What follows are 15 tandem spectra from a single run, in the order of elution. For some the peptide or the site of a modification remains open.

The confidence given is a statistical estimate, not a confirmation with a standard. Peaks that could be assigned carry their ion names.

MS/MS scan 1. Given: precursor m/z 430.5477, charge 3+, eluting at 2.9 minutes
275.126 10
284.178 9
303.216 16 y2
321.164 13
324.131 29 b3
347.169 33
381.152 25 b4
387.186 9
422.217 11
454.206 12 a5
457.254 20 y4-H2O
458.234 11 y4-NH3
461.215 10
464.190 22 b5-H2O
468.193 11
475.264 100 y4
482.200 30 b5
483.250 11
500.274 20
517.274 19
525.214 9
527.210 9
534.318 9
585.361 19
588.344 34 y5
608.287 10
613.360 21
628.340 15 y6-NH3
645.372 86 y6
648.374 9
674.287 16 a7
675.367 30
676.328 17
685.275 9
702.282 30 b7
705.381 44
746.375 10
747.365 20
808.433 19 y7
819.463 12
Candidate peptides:
  DHAGTYGLGDRK	99%
Monoisotopic mass: 1288.6160 Da
Bond coverage: 7 of 11
Protein's organism: Homo sapiens

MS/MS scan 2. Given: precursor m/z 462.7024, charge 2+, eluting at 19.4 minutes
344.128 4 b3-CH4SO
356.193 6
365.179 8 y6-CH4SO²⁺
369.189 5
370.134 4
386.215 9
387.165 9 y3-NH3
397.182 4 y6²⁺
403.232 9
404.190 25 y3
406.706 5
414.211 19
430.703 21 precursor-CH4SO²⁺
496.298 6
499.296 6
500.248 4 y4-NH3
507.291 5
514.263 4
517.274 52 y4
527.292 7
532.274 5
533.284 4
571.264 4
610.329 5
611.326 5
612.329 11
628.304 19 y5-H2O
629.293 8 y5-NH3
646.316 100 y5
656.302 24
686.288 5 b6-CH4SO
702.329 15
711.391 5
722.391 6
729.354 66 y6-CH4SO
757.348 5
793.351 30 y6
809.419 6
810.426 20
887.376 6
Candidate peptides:
  MM[Oxidation]ELNDR	98%
Monoisotopic mass: 923.3841 Da
Bond coverage: 4 of 6
Protein's organism: Homo sapiens

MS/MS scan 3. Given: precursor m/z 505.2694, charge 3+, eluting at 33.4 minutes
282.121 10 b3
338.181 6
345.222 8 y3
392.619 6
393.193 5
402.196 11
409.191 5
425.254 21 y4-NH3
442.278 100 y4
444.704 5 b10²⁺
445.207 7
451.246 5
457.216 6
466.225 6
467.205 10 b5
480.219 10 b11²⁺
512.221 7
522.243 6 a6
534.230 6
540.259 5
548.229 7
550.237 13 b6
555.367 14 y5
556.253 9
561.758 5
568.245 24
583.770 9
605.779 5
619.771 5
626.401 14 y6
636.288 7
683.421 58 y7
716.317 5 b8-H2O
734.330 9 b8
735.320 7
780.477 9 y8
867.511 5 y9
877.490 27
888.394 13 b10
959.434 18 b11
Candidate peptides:
  GSHGQT[Dehydrated]PSPGALPLGR	40%
  GSHGQTPS[Dehydrated]PGALPLGR	35%
  other	25%

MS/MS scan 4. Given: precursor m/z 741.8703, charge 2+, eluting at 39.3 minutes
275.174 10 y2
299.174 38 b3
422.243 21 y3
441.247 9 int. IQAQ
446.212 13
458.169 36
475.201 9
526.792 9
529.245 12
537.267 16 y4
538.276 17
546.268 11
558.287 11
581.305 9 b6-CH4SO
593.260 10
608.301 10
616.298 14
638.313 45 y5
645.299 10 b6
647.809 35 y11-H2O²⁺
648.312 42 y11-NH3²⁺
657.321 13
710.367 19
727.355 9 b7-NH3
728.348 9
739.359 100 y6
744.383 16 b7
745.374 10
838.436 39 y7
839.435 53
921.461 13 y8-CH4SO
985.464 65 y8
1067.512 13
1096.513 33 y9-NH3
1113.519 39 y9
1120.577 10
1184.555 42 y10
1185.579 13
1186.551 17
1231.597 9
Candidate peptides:
  GIQAQM[Oxidation]VTTDFQK	99%
Monoisotopic mass: 1481.7184 Da
Bond coverage: 9 of 12
Protein's organism: Homo sapiens

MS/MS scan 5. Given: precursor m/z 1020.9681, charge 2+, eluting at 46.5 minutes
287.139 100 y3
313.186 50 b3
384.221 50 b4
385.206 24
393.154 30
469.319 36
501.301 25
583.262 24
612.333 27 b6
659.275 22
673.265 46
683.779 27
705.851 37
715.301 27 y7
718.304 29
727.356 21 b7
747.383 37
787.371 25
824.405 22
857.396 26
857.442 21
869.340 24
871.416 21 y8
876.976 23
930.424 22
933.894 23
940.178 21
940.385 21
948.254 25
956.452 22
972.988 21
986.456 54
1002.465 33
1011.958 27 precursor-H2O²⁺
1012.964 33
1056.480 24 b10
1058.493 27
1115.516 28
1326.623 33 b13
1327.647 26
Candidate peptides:
  LQAALDDEEAGGRPAMEPGN	75%
  other	25%

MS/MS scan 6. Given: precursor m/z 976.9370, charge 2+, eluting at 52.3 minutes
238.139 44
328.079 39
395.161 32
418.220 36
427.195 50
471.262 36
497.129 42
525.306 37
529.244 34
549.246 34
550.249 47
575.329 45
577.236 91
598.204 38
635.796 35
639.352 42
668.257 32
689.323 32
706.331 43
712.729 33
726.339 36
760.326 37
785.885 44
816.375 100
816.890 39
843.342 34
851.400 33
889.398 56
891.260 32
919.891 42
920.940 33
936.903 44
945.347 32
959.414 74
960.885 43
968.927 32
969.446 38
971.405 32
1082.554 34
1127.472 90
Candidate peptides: unassigned

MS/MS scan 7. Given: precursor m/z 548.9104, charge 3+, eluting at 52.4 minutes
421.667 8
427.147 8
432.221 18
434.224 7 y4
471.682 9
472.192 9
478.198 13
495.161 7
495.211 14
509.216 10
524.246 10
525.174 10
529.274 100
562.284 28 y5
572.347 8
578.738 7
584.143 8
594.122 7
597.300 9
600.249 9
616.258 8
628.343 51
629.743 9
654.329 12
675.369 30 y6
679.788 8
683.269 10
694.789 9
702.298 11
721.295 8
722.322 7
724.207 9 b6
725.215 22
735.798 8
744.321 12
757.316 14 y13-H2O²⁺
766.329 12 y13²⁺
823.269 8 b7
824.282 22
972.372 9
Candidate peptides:
  LEQGENVFLQATDK plus an iron(III) ion in place of three protons (+52.911 Da), site not determined	40%
  other	60%

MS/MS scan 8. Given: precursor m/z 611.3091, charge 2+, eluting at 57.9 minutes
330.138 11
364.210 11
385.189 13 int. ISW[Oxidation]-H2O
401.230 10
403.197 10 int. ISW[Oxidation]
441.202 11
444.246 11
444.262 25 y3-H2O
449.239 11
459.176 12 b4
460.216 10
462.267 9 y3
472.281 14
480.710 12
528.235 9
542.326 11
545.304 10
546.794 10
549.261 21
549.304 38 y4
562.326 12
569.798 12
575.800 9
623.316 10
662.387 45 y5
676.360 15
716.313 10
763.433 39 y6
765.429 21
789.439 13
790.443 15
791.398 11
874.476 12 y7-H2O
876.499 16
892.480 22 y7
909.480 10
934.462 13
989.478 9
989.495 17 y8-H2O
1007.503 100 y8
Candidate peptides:
  DVDETISW[Oxidation]IK	75%
  other	25%

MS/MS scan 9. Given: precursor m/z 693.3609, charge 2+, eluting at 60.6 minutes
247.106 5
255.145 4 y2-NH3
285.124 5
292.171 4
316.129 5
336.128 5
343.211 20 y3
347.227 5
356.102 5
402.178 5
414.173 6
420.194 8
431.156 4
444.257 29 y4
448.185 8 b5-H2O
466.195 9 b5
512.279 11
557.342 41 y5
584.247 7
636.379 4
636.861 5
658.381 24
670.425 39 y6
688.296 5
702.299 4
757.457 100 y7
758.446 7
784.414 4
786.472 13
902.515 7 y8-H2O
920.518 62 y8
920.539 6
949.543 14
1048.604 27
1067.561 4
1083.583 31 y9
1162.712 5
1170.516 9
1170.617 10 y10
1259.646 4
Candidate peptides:
  GASSYYSLLTAPR	99%
Monoisotopic mass: 1384.6987 Da
Bond coverage: 8 of 12
Protein's organism: Homo sapiens

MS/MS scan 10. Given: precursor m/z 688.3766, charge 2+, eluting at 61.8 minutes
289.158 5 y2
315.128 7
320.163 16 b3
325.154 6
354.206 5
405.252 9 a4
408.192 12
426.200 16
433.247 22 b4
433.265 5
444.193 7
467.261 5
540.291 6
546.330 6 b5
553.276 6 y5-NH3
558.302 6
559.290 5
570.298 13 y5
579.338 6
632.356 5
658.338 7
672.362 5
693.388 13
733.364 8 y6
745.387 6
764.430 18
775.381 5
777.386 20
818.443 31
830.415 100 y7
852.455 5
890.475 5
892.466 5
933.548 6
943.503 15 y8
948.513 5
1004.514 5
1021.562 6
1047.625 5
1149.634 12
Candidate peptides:
  YGVIIPYPPSNR	99%
Monoisotopic mass: 1374.7296 Da
Bond coverage: 6 of 11
Protein's organism: Homo sapiens

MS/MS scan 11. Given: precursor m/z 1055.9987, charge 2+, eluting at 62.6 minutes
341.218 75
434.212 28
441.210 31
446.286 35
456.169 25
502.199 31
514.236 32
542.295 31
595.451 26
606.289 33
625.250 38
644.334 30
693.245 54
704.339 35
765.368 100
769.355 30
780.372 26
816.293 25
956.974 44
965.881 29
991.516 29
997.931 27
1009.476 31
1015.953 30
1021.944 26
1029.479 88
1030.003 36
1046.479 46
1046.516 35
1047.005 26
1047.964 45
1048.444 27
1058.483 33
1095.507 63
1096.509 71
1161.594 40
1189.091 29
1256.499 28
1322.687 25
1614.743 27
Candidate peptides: not identified

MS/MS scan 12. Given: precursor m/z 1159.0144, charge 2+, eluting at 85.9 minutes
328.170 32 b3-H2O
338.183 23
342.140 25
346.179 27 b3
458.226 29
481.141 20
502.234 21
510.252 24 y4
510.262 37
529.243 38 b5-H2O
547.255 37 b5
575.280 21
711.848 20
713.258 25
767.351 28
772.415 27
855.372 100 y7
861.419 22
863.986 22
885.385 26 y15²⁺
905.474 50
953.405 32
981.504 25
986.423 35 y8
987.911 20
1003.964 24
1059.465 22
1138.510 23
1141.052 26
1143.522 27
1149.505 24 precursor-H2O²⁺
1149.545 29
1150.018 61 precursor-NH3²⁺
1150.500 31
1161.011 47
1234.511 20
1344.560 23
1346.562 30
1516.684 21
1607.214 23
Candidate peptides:
  MTLSNPSELDELMSEEAYEK with an M+1 precursor	55%
  other	45%

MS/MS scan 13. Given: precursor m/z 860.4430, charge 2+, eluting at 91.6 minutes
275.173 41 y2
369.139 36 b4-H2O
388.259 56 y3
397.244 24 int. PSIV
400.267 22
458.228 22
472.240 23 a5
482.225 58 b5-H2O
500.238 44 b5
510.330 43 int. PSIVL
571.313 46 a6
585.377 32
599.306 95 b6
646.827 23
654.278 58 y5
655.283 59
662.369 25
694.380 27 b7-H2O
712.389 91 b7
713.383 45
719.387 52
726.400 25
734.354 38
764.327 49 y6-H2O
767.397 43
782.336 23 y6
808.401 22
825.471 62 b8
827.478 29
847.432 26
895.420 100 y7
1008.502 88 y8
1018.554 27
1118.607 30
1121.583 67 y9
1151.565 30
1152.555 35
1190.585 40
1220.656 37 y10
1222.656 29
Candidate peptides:
  SDPSIVLLLQC[Trioxidation]DIQK	85%
  other	15%
Monoisotopic mass: 1718.8761 Da
Bond coverage: 8 of 14
Protein's organism: Homo sapiens

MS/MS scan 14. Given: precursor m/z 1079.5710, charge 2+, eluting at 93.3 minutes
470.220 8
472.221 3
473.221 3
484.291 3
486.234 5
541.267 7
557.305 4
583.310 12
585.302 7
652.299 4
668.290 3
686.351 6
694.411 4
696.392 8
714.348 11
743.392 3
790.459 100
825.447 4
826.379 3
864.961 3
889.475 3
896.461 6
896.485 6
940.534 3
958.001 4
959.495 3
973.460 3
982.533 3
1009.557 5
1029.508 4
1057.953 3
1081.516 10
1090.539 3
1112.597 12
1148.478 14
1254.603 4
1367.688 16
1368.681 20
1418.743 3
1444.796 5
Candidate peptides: unknown

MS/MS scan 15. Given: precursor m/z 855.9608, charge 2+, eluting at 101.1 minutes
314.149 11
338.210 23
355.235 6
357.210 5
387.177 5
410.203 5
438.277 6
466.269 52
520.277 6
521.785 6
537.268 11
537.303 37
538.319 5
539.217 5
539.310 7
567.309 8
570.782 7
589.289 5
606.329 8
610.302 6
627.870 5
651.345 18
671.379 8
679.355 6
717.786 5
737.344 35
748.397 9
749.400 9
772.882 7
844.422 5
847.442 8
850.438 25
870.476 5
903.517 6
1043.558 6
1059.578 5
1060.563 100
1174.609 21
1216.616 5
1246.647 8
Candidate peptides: unidentified

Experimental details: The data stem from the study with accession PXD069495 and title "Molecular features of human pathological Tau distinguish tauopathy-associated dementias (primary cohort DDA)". The sample was taken from Homo sapiens. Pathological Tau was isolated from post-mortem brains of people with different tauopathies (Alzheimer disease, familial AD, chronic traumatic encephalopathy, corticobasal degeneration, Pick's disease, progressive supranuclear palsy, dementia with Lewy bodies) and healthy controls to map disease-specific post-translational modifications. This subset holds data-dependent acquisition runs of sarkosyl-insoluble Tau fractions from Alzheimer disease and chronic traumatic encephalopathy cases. Sample details: material: cerebral cortex; clinical group: Alzheimer disease; extract: sarkosyl-insoluble fraction. Enzyme: trypsin. Spectra were acquired on timsTOF Pro.